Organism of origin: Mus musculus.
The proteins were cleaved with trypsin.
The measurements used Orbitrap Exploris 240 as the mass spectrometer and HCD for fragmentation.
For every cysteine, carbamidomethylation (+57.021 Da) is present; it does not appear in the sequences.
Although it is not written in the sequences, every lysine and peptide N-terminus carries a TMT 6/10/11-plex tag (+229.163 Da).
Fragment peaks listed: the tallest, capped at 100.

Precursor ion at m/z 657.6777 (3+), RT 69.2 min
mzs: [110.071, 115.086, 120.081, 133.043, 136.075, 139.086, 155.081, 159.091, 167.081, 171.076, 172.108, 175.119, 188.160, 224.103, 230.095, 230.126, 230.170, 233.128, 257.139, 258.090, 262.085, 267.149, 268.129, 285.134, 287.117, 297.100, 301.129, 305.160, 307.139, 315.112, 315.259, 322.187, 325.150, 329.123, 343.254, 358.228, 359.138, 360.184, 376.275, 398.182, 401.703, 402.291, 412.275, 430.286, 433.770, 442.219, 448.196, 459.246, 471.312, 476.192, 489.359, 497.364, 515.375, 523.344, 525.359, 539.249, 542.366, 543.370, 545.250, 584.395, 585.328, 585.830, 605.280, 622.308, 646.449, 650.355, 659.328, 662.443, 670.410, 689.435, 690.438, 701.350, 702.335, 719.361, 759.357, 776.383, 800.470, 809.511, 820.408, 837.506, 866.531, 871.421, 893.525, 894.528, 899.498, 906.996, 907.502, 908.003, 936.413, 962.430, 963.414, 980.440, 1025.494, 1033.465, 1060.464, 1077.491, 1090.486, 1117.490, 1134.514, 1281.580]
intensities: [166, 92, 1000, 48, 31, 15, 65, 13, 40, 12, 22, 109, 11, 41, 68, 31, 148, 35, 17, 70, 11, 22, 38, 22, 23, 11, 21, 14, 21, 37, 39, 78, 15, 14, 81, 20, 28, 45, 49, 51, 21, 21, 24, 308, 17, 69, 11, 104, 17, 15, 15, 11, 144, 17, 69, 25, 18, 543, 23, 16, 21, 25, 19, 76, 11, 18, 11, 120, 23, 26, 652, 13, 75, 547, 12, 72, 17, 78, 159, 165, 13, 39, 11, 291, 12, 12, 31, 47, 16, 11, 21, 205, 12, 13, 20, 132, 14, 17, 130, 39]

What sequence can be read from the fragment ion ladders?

Precursor m/z 657.6777, charge 3+, neutral mass 1970.011 Da.

The y series is read from the C-terminus and starts from water plus a proton (19.018):
y1 175.119: +156.101 = R
y2 322.187: +147.068 = F
y3 459.246: +137.059 = H
y4 622.308: +163.062 = Y
y5 719.361: +97.053 = P
y6 820.408: +101.047 = T
y7 980.440: +160.032 = C(+57.02)
y8 1077.491: +97.051 = P
y9 1134.514: +57.023 = G
y10 1281.580: +147.066 = F
Last y ion to MH+: 689.44 = an unresolved gap

The b series is read from the N-terminus and starts from a proton (1.007):
b1 343.254: +342.247 = L/I with the terminal +229.16
b2 430.286: +87.032 = S
b3 543.370: +113.084 = L/I
b4 690.438: +147.068 = F
b5 837.506: +147.068 = F
b6 894.528: +57.022 = G

Sequence matched: LSIFFGPCTPYHFR (theoretical mass 1970.008 Da). The ladders do not distinguish L from I.

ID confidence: almost certain, 99%
What each peak is: 175.119 (y1 +R), 322.187 (y2 +F), 459.246 (y3 +H), 230.126 (y3(2+)), 622.308 (y4 +Y), 719.361 (y5 +P), 360.184 (y5(2+)), 820.408 (y6 +T), 980.440 (y7 +C), 1077.491 (y8 +P), 539.249 (y8(2+)), 1134.514 (y9 +G), 1281.580 (y10 +F), 343.254 (b1 +L), 430.286 (b2 +S), 543.370 (b3 +I), 690.438 (b4 +F), 837.506 (b5 +F), 894.528 (b6 +G), 305.160 (y2-NH3), 442.219 (y3-NH3), 605.280 (y4-NH3), 702.335 (y5-NH3), 401.703 (y6-H2O(2+)), 962.430 (y7-H2O), 963.414 (y7-NH3), 1060.464 (y8-NH3), 1117.490 (y9-NH3), 412.275 (b2-H2O), 525.359 (b3-H2O), 315.259 (a1), 402.291 (a2), 515.375 (a3), 662.443 (a4), 809.511 (a5), 866.531 (a6), 155.081 (internal GP), 230.095 (internal PC-CO), 257.139 (internal HF-CO), 258.090 (internal PC), 262.085 (internal CT), 285.134 (internal HF), 301.129 (internal YH), 315.112 (internal GPC), 359.138 (internal PCT), 398.182 (internal PYH), 448.196 (internal YHF), 545.250 (internal PYHF), 110.071 (Imm-H), 120.081 (Imm-F), 133.043 (Imm-C(cam)), 136.075 (Imm-Y), 230.170 (cleaved tag)